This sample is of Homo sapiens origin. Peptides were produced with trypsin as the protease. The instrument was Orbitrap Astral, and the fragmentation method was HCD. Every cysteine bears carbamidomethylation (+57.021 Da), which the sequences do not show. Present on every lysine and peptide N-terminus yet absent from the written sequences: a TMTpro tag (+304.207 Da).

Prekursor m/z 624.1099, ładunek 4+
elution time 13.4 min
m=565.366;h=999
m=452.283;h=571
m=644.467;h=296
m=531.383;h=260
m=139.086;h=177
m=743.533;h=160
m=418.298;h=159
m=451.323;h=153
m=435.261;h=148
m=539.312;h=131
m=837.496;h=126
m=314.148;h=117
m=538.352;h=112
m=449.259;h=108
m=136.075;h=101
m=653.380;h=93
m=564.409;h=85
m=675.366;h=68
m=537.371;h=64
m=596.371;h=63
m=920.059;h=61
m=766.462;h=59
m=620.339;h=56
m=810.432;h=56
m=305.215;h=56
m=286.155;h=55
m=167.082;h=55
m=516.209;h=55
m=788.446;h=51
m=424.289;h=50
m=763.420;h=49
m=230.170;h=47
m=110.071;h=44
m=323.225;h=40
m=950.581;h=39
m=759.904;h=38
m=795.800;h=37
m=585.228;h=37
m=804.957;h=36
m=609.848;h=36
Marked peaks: 110.071 is imm(H); 305.215 is intact tag; 418.298 is b1+; 451.323 is y1+; 531.383 is b2+; 538.352 is y2+; 644.467 is b3+; 653.380 is y3+; 743.533 is b4+; 759.904 is y11++; 763.420 is b11-H2O++; 766.462 is y4+; 810.432 is y12++; 837.496 is y5+; 950.581 is y6+
Leading candidate: LLLVMTDQTSHLALDSK, probability 0.99
Calculated mass: 2492.4169 Da | Protein: Integrin beta-8 (ITGB8, P26012) | Organism: Homo sapiens | Neutral mass: 2492.410 Da | Order taken from the database: D7-H11